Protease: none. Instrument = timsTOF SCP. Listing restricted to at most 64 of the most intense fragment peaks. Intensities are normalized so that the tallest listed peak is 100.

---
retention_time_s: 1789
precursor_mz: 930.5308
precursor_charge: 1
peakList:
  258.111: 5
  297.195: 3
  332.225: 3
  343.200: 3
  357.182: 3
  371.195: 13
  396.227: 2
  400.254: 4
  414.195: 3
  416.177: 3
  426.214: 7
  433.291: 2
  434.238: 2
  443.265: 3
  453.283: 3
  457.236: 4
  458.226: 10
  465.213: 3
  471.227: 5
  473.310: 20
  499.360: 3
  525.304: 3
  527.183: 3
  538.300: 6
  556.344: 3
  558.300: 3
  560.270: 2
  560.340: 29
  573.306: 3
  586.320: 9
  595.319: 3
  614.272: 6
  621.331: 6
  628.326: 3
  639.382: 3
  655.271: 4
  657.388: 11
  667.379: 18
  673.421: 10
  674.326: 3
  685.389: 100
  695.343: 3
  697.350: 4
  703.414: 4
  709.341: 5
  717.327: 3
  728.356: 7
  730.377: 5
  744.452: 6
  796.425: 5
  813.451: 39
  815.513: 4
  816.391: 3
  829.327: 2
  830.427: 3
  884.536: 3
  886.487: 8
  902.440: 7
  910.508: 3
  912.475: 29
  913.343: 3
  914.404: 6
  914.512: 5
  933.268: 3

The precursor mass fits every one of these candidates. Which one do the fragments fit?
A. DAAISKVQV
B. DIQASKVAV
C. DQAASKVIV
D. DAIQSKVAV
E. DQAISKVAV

A (DAAISKVQV).

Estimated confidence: near certain, 99%
Peak assignments:
mz,ion
685.39,b7
813.45,b8
560.34,y5
473.31,y4
667.38,b7-18
371.20,b4
657.39,a7
458.23,b5
673.42,y6
586.32,b6
744.45,y7
258.11,b3
796.43,b8-17
400.25,internal-AISK
815.51,y8
343.20,a4
443.27,internal-SKVQ